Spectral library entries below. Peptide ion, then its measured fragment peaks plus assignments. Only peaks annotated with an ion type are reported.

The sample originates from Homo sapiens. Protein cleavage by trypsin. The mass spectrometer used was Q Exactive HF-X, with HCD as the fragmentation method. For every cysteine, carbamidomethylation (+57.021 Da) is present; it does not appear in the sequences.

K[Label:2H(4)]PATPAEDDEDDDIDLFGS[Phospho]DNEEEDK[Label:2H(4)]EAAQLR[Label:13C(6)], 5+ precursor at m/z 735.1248
[201.123,8] internal-DI-CO;
[227.066,7] internal-ED-H2O;
[229.119,8] internal-DI;
[231.062,8] internal-DD;
[244.094,8] internal-NE;
[245.077,5] internal-ED;
[250.163,4] b5^2;
[270.145,6] internal-PAT;
[344.145,5] internal-DDI;
[346.088,9] internal-DDD;
[360.103,5] internal-EDD;
[384.255,8] b4-H2O;
[402.266,24] b4;
[413.168,5] internal-PAED;
[422.283,5] y3;
[459.174,5] internal-DDDI;
[493.319,7] y4;
[564.357,11] y5;
[570.356,18] b6;
[643.286,8] y16^3;
[664.347,6] y11^2;
[693.401,10] y6;
[693.777,5] b13-NH3^2;
[699.400,13] b7;
[702.288,12] b13^2;
[721.367,12] y12^2;
[778.874,4] y13^2;
[807.341,5] b15-H2O^2;
[813.388,14] y14-H3PO4^2;
[816.343,13] b15^2;
[825.525,5] y7;
[841.898,100] y15-H3PO4^2;
[862.381,6] y14^2;
[890.886,6] y15^2;
[915.433,51] y16-H3PO4^2;
[929.453,10] b9;
[940.547,4] y8;
[964.421,12] y16^2;
[971.975,10] y17-H3PO4^2;
[1020.969,7] y17^2;
[1029.486,19] y18-H3PO4^2;
[1058.497,4] b10;
[1069.602,6] y9;
[1078.480,5] y18^2;
[1198.640,5] y10;
[1403.576,9] b13
Chance of being right: 99%